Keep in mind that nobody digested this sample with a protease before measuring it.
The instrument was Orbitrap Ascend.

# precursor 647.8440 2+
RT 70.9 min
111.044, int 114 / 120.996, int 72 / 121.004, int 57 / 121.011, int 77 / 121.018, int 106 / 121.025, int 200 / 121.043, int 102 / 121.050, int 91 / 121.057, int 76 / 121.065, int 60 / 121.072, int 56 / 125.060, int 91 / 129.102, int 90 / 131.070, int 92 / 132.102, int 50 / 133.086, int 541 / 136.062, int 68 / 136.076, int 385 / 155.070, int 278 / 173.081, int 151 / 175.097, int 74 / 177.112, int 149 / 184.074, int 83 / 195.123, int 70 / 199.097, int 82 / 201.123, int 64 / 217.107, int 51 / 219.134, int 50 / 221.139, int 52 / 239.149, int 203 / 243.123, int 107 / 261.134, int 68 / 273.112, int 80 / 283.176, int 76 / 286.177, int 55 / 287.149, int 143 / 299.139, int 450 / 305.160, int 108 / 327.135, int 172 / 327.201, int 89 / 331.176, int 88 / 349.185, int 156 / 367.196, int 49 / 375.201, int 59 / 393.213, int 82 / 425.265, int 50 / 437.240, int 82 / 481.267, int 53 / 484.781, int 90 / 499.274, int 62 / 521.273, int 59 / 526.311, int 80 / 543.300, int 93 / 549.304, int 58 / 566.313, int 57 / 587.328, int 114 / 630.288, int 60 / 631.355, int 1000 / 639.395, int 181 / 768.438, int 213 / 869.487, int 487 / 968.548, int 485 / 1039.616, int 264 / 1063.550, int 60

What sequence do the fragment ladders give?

Charge 2+ and m/z 647.8440 put the neutral mass of the precursor at 1293.673 Da.

y series, C-terminal residue first, counted from water plus a proton (19.018):
y1 132.102: +113.084 = L/I
y3 425.265: +293.163 = a gap that fits H + R (order open)
y4 526.311: +101.046 = T
y5 639.395: +113.084 = L/I
y6 768.438: +129.043 = E
y7 869.487: +101.049 = T
y8 968.548: +99.061 = V
Last y ion to whole peptide (MH+): 326.13 = a mass that would fit Y + Y

Combined: {326.13}VTELT{293.163}L. These steps give only the mass of each gap. Mass does not tell L from I, so L stands for either.

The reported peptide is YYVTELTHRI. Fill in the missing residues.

The gap of 326.13 is YY, calculated 326.127.
The gap of 293.163 is HR, calculated 293.160.
Total: 1293.672 Da calculated, 1293.673 Da from the precursor.

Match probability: 0.99
Peak assignments: {"y1": 132.10, "immonium Y": 136.08, "a2": 299.14, "b2": 327.14, "y3": 425.27, "y8 2+": 484.78, "y4": 526.31, "y9 2+": 566.31, "y5": 639.40, "y6": 768.44, "y7": 869.49, "y8": 968.55}